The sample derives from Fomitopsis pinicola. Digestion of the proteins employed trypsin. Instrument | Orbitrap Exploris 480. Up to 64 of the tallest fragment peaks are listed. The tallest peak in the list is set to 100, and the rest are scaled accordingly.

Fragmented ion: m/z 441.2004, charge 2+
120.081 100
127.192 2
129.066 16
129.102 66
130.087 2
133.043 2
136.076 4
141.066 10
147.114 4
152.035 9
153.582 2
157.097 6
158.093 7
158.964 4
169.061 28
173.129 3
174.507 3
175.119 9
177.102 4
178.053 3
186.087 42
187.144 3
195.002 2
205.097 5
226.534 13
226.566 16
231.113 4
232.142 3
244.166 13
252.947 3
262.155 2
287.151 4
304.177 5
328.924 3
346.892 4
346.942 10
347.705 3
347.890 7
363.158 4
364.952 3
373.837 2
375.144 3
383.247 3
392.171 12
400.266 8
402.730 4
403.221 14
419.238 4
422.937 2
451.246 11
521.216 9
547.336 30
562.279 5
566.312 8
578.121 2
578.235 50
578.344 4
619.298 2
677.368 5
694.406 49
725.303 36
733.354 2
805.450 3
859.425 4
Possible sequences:
  GVFGEC(+57.02)GR (prob. 99%)
Elemental formula: C36H56N12O12S | Calculated mass: 880.3861 Da | Precursor error: +0.1 ppm | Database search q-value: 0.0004 | Precursor neutral mass: 880.386 Da
Annotation: 120.081 [imm(F)]; 129.102 [a2]; 133.043 [imm(C(cam))]; 157.097 [b2]; 158.093 [y1-NH3]; 175.119 [y1]; 177.102 [internal FG-CO]; 205.097 [internal FG]; 232.142 [y2]; 363.158 [y6++]; 375.144 [y3-NH3]; 392.171 [y3]; 521.216 [y4]; 578.235 [y5]; 725.303 [y6]